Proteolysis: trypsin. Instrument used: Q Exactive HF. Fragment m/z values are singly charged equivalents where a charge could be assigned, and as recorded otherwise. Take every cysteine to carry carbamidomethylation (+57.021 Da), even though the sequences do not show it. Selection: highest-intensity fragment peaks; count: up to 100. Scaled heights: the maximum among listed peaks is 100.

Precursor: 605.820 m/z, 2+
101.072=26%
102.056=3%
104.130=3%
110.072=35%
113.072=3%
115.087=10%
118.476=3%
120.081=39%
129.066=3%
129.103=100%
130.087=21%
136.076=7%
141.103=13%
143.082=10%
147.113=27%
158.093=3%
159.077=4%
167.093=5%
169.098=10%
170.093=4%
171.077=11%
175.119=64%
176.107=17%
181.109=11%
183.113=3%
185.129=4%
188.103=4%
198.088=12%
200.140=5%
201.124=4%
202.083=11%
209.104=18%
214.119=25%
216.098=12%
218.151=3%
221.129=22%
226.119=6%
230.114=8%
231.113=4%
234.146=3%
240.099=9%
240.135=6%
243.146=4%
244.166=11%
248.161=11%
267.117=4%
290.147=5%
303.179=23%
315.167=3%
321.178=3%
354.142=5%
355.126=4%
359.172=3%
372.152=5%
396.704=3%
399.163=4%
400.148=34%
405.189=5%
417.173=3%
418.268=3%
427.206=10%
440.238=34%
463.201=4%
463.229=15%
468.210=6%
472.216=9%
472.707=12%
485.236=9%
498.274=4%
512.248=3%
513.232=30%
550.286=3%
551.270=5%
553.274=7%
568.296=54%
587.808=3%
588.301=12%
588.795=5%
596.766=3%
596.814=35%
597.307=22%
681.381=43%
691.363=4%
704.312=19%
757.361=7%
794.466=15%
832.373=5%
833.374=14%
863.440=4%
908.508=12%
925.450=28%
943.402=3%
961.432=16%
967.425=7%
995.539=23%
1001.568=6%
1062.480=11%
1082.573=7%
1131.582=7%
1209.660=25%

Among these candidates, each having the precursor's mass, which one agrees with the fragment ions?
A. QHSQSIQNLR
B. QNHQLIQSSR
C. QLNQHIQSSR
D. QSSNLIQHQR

The answer is D, QSSNLIQHQR. b and y ion matches: 2 for A, 2 for B, 2 for C and 12 for D.

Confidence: 99%
Fragment matches:
175.119 → y1
303.179 → y2
440.238 → y3
568.296 → y4
681.381 → y5
794.466 → y6
908.508 → y7
995.539 → y8
498.274 → y8++
1082.573 → y9
216.098 → b2
417.173 → b4
158.093 → y1-NH3
550.286 → y4-H2O
551.270 → y4-NH3
198.088 → b2-H2O
399.163 → b4-H2O
400.148 → b4-NH3
512.248 → b5-H2O
513.232 → b5-NH3
101.072 → a1
188.103 → a2
596.814 → p-H2O++
597.307 → p-NH3++
202.083 → internal SN
315.167 → internal SNL
110.072 → Imm-H